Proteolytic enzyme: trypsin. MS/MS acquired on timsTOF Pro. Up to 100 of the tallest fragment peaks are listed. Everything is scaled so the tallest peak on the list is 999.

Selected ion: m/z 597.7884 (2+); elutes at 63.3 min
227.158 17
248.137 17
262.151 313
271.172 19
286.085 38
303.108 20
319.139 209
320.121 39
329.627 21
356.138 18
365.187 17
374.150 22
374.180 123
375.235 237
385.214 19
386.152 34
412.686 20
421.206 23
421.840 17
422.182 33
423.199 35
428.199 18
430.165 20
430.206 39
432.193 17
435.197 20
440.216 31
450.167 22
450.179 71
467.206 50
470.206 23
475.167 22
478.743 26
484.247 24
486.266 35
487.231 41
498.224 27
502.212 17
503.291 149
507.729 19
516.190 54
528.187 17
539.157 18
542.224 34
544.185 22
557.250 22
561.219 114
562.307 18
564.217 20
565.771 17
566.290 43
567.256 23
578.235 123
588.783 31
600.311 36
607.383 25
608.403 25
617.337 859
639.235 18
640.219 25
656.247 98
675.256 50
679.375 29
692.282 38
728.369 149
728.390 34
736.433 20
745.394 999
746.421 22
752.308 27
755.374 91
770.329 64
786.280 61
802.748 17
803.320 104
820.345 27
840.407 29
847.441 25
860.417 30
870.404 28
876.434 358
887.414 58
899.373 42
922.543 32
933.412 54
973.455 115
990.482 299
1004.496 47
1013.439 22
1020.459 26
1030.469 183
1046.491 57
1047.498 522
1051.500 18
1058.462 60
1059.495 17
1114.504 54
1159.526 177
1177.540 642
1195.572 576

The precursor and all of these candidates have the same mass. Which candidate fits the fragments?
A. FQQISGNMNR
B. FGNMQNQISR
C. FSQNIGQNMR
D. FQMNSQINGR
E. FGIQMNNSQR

B fits best.

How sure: 99%
Interpreted peaks: 262.151: y2; 375.235: y3; 503.291: y4; 617.337: y5; 745.394: y6; 876.434: y7; 990.482: y8; 1047.498: y9; 319.139: b3; 450.179: b4; 578.235: b5; 692.282: b6; 820.345: b7; 1020.459: b9; 486.266: y4-NH3; 600.311: y5-NH3; 728.369: y6-NH3; 430.206: y7-NH3++; 973.455: y8-NH3; 487.231: y8-NH3++; 1030.469: y9-NH3; 675.256: b6-NH3; 803.320: b7-NH3; 422.182: a4; 588.783: precursor-H2O++; 374.150: int(NMQ); 484.247: int(QNQI)